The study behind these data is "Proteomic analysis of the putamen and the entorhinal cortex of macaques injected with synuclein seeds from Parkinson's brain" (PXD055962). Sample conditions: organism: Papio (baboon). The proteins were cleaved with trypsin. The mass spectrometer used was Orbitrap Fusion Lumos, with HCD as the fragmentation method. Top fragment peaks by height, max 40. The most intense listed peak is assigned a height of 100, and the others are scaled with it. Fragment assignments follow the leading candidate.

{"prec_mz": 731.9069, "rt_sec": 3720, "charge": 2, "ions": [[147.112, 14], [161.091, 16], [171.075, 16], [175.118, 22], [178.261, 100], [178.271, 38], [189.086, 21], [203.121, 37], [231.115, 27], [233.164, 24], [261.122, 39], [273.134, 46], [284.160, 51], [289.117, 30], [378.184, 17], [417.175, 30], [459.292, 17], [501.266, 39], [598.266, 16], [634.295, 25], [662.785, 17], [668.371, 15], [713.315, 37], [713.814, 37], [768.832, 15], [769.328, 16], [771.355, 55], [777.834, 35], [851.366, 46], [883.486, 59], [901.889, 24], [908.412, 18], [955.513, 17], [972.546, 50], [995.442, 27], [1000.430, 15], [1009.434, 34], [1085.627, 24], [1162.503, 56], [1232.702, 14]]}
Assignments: 972.546 y9, 203.121 a2, 231.115 b2, 1085.627 y10, 378.184 b3, 955.513 y9-17, 459.292 y4, 1232.702 y11, 147.112 y1
Proposed peptide: MVFINNTALAQIK (confidence 90%)
Theoretical neutral mass: 1461.8014 Da | Error: -1.5 ppm | Explained intensity: 18% | Cleavages seen: 5 of 12 | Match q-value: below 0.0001 | Neutral mass: 1461.799 Da
Looks chimeric with: STLMNTLFNTTFETEEASHHEAC(+57.02)VR (4+, m/z 732.08): 175.118 y1, 189.086 b2, 634.295 y5, 771.355 y6, 908.412 y7, 995.442 y8